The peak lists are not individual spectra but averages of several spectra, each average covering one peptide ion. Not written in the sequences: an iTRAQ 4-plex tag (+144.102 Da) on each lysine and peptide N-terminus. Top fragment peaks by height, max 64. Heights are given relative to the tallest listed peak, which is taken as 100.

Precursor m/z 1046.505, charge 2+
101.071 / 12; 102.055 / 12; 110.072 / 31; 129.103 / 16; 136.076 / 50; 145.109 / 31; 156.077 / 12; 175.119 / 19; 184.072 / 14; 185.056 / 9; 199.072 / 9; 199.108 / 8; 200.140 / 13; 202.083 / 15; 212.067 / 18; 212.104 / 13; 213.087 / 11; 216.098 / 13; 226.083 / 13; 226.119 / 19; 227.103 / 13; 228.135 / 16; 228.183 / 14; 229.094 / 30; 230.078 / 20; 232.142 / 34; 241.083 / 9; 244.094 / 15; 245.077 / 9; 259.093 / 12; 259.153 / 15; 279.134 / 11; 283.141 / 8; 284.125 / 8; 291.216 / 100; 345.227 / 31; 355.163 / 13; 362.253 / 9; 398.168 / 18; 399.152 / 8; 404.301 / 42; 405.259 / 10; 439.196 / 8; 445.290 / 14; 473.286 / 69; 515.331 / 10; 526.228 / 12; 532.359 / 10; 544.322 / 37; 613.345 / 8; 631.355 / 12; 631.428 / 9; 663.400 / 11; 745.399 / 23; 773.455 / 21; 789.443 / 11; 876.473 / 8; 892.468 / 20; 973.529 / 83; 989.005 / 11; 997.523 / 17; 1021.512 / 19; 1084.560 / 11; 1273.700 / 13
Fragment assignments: 291.22 [y1+] | 973.53 [y8-H3PO4+] | 473.29 [b3+] | 404.30 [y2+] | 544.32 [b4+] | 232.14 [b1+] | 145.11 [tag ion] | 345.23 [b2+] | 745.40 [b6+] | 892.47 [b7+] | 1021.51 [b8+] | 997.52 [prec-H3PO4++] | 202.08 [int. SN] | 445.29 [a3+] | 184.07 [int. SN-H2O] | 227.10 [int. EP] | 631.36 [b5+] | 102.06 [immonium E] | 101.07 [immonium Q] | 789.44 [y6-H3PO4+] | 663.40 [y4+] | 515.33 [y3-NH3+] | 532.36 [y3+] | 199.11 [int. EP-CO] | 613.35 [b5-H2O+] | 876.47 [y7-H3PO4+]
Candidates:
- SIQASNFEPSGS(ph)MQLK (medium)
- SIQASNFEPS(ph)GSMQLK (very low)
These differ only in where the modification sits.

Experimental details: Species of origin: Plasmodium falciparum. The peptide ions were fragmented by HCD.